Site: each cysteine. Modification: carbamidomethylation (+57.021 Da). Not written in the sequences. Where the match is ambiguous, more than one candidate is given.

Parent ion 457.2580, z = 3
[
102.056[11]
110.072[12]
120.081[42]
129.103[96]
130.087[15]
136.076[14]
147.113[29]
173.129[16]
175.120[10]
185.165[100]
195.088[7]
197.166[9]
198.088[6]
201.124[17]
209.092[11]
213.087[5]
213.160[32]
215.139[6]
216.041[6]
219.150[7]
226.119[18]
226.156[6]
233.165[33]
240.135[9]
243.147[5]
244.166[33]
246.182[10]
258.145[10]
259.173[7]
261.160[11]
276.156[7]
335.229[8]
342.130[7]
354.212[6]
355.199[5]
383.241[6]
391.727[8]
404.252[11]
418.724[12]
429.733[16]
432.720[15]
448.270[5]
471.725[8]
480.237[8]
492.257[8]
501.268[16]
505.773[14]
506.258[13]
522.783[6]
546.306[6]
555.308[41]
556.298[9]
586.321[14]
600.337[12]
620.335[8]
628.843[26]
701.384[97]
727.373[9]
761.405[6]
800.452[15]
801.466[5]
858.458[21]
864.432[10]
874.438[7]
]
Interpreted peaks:
* 147.113 = y1+ +K
* 246.182 = y2+ +V
* 383.241 = y3+ +H
* 505.773 = y8++
* 555.308 = y9++ +V
* 628.843 = y10++ +F
* 261.160 = b2+ +LF
* 129.103 = y1-H2O+
* 130.087 = y1-NH3+
* 546.306 = y9-H2O++
* 620.335 = y10-NH3++
* 243.147 = b2-H2O+
* 233.165 = a2+
* 102.056 = Imm-E
* 110.072 = Imm-H
* 120.081 = Imm-F
Likeliest peptide: LFVVQREDHVK
ID confidence: very strong, 99%
Mods: none | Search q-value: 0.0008 | Source protein: Haem-binding uptake Tiki superfamily ChaN domain-containing protein (Esi_0088_0046, D7G8B6) | Location: 456-466 | Protein's organism: Ectocarpus siliculosus | Precursor neutral mass: 1368.752 Da | Order taken from the database: V4-D8
Likely co-fragmented peptide: IVTVEQPK, charge 2, m/z 457.27; its peaks: b2+ 213.160, y2+ 244.166, y4+ 501.268, y5+ 600.337, y6+ 701.384, y7+ 800.452

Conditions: The biological source of the sample is Ectocarpus siliculosus. Enzyme used for proteolysis: trypsin. Peptides were fragmented with HCD and the spectra were recorded on Q Exactive HF-X.